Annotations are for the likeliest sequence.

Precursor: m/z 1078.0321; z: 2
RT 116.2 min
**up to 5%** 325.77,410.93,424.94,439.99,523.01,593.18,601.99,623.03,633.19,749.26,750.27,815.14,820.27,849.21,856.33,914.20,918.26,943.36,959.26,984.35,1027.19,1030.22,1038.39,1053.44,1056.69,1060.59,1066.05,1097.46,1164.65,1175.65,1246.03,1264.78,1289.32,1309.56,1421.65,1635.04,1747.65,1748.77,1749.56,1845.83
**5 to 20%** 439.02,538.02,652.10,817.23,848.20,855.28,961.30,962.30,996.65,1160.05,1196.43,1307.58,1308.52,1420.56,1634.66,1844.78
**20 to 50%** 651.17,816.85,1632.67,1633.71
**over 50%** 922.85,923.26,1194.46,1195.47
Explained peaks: y5 (593.18); y7 (855.28); y8 (984.35); y9 (1097.46); y10 (1194.46); y11 (1307.58); y12 (1420.56); y14 (1632.67); y14(2+) (816.85); y15 (1747.65); y16 (1844.78); y16(2+) (922.85); y17(2+) (996.65); b4 (523.01); b7 (848.20); b8 (961.30); b5-18 (601.99); b8-18 (943.36); a7 (820.27); b7 iso1 (849.21); y7 iso1 (856.33); b8 iso1 (962.30); y10 iso1 (1195.47); y11 iso1 (1308.52); y12 iso1 (1421.65); y14 iso1 (1633.71); y16 iso1 (1845.83)
Best candidate: YFPDPDLLPLEFDDAFIK
Confidence: 99%
Modifications: none
Calculated mass: 2154.0561 Da
Precursor mass error: -3.0 ppm
Share of listed intensity explained: 64%
Backbone bonds with an ion: 11 of 17

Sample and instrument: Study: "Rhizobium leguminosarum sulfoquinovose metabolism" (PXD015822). Taxonomy: Rhizobium cf. leguminosarum. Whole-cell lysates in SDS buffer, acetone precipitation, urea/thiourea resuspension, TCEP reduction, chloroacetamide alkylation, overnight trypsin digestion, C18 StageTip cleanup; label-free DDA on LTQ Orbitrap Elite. Conditions of this sample: material: whole cell lysate; treatment: sulfoquinovose. Proteins were digested with trypsin. Mass spectrometer LTQ Orbitrap Elite, fragmentation CID. Fragments were measured at unit resolution, so match them within 0.5 m/z.